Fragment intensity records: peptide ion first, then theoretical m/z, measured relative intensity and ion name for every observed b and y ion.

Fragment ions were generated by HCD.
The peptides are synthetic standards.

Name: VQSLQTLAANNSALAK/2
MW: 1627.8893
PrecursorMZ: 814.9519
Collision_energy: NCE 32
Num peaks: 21
147.113 90 y1+
218.150 39 y2+
228.134 171 b2+
315.166 36 b3+
331.234 25 y3+
428.250 65 b4+
486.777 6 y10++
537.301 13 y11++
556.309 298 b5+
601.330 6 y12++
657.357 70 b6+
701.388 13 y14++
717.389 2 y7+
770.441 4 b7+
788.426 6 y8+
841.478 15 b8+
859.463 1 y9+
912.515 1 b9+
972.547 505 y10+
1073.595 999 y11+
1298.670 4 b13+

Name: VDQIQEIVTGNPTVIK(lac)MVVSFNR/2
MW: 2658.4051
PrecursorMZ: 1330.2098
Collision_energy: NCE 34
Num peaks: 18
175.119 673 y1+
215.103 115 b2+
289.162 140 y2+
343.161 739 b3+
456.245 279 b4+
523.262 393 y4+
622.331 296 y5+
713.346 288 b6+
721.399 202 y6+
826.430 278 b7+
852.440 203 y7+
1052.556 415 y8+
1165.640 380 y9+
1462.809 999 y12+
1576.852 187 y13+
1633.873 591 y14+
1734.921 608 y15+
1833.989 354 y16+

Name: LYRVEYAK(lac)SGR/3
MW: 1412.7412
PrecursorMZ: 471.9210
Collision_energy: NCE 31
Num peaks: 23
175.119 940 y1+
217.132 86 b3++
232.140 284 y2+
260.148 235 y4++
277.155 48 b2+
295.666 99 y5++
319.172 999 y3+
331.187 117 b5++
377.198 14 y6++
412.719 40 b6++
433.256 155 b3+
491.254 580 y8++
519.289 732 y4+
532.324 32 b4+
569.304 361 y9++
590.326 427 y5+
620.322 100 b10++
650.836 865 y10++
661.367 538 b5+
753.389 132 y6+
824.430 159 b6+
895.467 187 b7+
1095.583 58 b8+

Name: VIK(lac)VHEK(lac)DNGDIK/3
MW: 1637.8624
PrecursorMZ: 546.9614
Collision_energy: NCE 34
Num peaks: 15
147.113 816 y1+
213.160 160 b2+
260.197 963 y2+
375.224 54 y3+
413.276 229 b3+
432.245 55 y4+
564.270 578 y9++
613.804 224 y10++
661.315 94 y6+
713.862 999 y11++
770.404 390 y12++
861.431 281 y7+
990.474 379 y8+
1127.533 386 y9+
1226.601 175 y10+

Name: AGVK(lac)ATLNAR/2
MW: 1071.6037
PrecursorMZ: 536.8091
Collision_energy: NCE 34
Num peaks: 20
129.066 17 b2+
175.119 77 y1+
228.134 68 b3+
246.156 37 y2+
357.213 50 b7++
360.199 69 y3+
414.235 50 b8++
423.246 127 y7++
428.250 66 b4+
472.780 25 y8++
473.283 130 y4+
499.287 14 b5+
501.291 5 y9++
574.331 465 y5+
600.335 6 b6+
645.368 999 y6+
827.462 29 b8+
845.484 559 y7+
944.552 38 y8+
1001.574 17 y9+

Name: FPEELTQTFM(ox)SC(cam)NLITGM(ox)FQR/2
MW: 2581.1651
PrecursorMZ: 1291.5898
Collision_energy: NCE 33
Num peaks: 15
175.119 482 y1+
245.128 497 b2+
303.178 275 y2+
374.171 401 b3+
450.246 370 y3+
503.214 995 b4+
597.281 134 y4+
616.298 481 b5+
654.303 665 y5+
717.345 122 b6+
755.350 999 y6+
845.404 234 b7+
868.435 342 y7+
981.519 154 y8+
1095.562 168 y9+

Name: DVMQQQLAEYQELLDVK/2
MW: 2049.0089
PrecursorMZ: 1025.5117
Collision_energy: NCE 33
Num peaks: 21
147.113 357 y1+
215.103 912 b2+
246.181 584 y2+
346.143 364 b3+
361.208 500 y3+
474.202 318 b4+
474.292 426 y4+
587.376 429 y5+
602.260 258 b5+
604.314 25 y10++
716.419 323 y6+
730.319 193 b6+
843.403 167 b7+
844.477 254 y7+
914.440 57 b8+
1007.541 540 y8+
1136.583 549 y9+
1207.620 999 y10+
1320.705 534 y11+
1448.763 285 y12+
1576.822 175 y13+

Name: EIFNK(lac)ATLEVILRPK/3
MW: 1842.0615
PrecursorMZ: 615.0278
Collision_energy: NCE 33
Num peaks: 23
147.113 101 y1+
243.134 375 b2+
244.166 458 y2+
313.721 100 y5++
363.255 73 y6++
400.267 393 y3+
427.777 90 y7++
484.319 84 y8++
513.351 826 y4+
534.842 85 y9++
570.361 204 y10++
626.435 999 y5+
670.419 272 y11++
704.361 58 b5+
725.503 811 y6+
727.440 252 y12++
800.975 333 y13++
854.546 901 y7+
876.446 111 b7+
967.630 429 y8+
1068.678 730 y9+
1139.715 494 y10+
1339.831 82 y11+

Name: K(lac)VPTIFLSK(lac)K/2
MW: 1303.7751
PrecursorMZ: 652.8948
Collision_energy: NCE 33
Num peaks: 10
147.113 106 y1+
300.192 166 b2+
347.229 59 y2+
434.261 174 y3+
503.303 241 y8++
547.345 107 y4+
694.413 237 y5+
807.497 128 y6+
908.545 108 y7+
1005.598 999 y8+

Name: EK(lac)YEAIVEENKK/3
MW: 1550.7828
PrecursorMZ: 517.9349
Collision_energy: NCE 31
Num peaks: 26
147.113 12 y1+
195.129 1 y3++
247.118 2 b3++
275.208 1 y2+
311.640 1 b4++
324.172 1 y5++
330.166 4 b2+
373.706 5 y6++
389.251 6 y3+
430.248 4 y7++
453.234 1 b7++
465.766 5 y8++
493.229 3 b3+
518.293 999 y4+
530.288 3 y9++
611.819 15 y10++
622.272 3 b4+
647.336 18 y5+
693.309 4 b5+
703.346 5 b11++
711.877 1 y11++
746.404 21 y6+
806.393 3 b6+
859.488 4 y7+
930.525 4 y8+
1059.568 1 y9+

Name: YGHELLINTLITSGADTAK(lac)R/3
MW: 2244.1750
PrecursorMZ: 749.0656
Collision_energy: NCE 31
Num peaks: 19
175.119 433 y1+
244.100 228 b4++
375.235 113 y2+
395.706 75 y7++
439.222 18 y8++
446.272 146 y3+
521.272 440 b9++
662.347 271 y5+
713.362 474 b6+
790.405 571 y7+
792.425 39 b15++
826.446 381 b7+
877.437 489 y8+
935.981 260 b18++
940.489 93 b8+
978.485 999 y9+
1041.536 141 b9+
1091.569 198 y10+
1154.620 42 b10+

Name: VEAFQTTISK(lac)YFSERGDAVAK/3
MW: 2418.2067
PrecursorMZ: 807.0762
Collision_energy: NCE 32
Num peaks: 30
147.113 533 y1+
218.150 244 y2+
229.118 999 b2+
300.155 503 b3+
317.218 37 y3+
358.706 15 y7++
388.255 187 y4+
423.227 69 y8++
447.224 106 b4+
540.278 65 y10++
560.304 40 y6+
621.809 49 y11++
676.330 92 b6+
721.867 47 y12++
765.383 233 y13++
821.925 64 y14++
872.449 149 y15++
922.973 314 y16++
932.480 27 y9+
987.002 260 y17++
1060.537 75 y18++
1079.548 96 y10+
1096.055 210 y19++
1101.539 12 b19++
1160.576 24 y20++
1177.610 11 b10+
1242.611 54 y11+
1442.727 56 y12+
1529.759 60 y13+
1642.844 15 y14+

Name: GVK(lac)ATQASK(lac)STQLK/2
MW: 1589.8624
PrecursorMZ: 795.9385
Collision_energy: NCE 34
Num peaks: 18
147.113 177 y1+
157.097 114 b2+
260.197 114 y2+
357.213 940 b3+
388.255 58 y3+
428.250 202 b4+
489.303 210 y4+
529.298 139 b5+
576.335 413 y5+
717.894 31 y12++
728.394 33 b7+
776.451 187 y6+
863.483 725 y7+
934.520 869 y8+
1062.579 374 y9+
1163.627 988 y10+
1234.664 999 y11+
1434.780 116 y12+